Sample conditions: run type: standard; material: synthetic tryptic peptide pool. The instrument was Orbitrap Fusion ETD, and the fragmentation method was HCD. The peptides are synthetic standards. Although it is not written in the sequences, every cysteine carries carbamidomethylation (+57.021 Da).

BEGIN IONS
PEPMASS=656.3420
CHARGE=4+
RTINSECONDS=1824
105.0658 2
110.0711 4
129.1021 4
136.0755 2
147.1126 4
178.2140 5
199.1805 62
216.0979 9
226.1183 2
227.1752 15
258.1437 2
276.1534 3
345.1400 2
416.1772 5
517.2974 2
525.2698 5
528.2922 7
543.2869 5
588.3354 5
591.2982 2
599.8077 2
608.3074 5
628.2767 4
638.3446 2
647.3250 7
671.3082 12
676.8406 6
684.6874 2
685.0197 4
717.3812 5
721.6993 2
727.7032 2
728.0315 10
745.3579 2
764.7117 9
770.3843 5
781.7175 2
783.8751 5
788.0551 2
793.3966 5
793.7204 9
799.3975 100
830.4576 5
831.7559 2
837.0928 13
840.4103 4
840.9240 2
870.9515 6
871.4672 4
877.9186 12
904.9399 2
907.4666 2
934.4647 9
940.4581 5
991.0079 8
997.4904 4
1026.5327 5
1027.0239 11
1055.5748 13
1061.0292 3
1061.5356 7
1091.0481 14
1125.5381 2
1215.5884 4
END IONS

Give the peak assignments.
147.11 (y1); 276.15 (y2); 517.30 (y4); 588.34 (y5); 717.38 (y6); 830.46 (y7); 1055.57 (y9); 528.29 (y9 2+); 1215.59 (y10); 608.31 (y10 2+); 676.84 (y11 2+); 745.36 (y12 2+); 877.92 (y14 2+); 934.46 (y15 2+); 991.01 (y16 2+); 1026.53 (y17 2+); 684.69 (y17 3+); 1091.05 (y18 2+); 727.70 (y18 3+); 770.38 (y19 3+); 799.40 (y20 3+); 599.81 (y20 4+); 837.09 (y21 3+); 227.18 (b2); 129.10 (y1-H2O); 258.14 (y2-H2O); 199.18 (a2); 216.10 (int. SQ); 226.12 (int. PQ); 345.14 (int. SQE); 416.18 (int. SQEA); 110.07 (H immonium); 685.02 (y17 3+ isotope); 1027.02 (y17 2+ isotope)

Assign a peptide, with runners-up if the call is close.
LISQEALLHQHHCPQLEALQEK
Confidence: almost certain